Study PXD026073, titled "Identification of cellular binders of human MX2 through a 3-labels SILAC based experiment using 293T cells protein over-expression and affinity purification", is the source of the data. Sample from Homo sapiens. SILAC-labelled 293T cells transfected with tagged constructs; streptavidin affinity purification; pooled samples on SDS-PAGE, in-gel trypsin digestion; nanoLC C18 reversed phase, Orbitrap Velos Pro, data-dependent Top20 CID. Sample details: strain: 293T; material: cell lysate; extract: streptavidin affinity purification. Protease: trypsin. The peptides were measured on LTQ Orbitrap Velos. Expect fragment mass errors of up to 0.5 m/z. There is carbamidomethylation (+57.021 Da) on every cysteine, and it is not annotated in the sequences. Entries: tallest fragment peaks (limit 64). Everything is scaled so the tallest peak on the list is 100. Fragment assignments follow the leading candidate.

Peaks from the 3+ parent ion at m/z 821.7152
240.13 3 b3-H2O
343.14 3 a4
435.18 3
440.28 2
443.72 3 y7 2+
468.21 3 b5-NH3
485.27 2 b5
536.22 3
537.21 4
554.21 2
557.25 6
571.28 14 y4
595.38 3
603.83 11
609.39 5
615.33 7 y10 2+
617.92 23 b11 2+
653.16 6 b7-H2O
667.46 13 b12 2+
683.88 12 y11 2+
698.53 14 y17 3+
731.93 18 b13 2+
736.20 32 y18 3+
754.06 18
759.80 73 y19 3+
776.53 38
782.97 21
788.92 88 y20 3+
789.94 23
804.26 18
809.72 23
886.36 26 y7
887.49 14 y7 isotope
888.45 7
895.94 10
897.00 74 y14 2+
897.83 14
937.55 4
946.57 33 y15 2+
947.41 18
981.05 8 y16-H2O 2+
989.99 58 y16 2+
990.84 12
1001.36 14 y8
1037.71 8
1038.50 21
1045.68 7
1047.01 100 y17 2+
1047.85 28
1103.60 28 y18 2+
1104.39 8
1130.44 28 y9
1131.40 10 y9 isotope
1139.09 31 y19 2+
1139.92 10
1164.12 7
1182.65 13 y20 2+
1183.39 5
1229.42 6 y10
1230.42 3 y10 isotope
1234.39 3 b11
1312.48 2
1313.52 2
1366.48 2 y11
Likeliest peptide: VSALNSVHCEHVEDEGESR[Label:13C(6)15N(4)]YK[Label:13C(6)15N(2)] (confidence 0.99)
Mods: a heavy SILAC label on R19 and a heavy SILAC label on K21
Calculated monoisotopic mass: 2462.1251 Da
Matched intensity: 69%
Protein match: Acetyl-CoA carboxylase 1 (ACACA, Q13085)
Location: 1761-1781
Protein's organism: Homo sapiens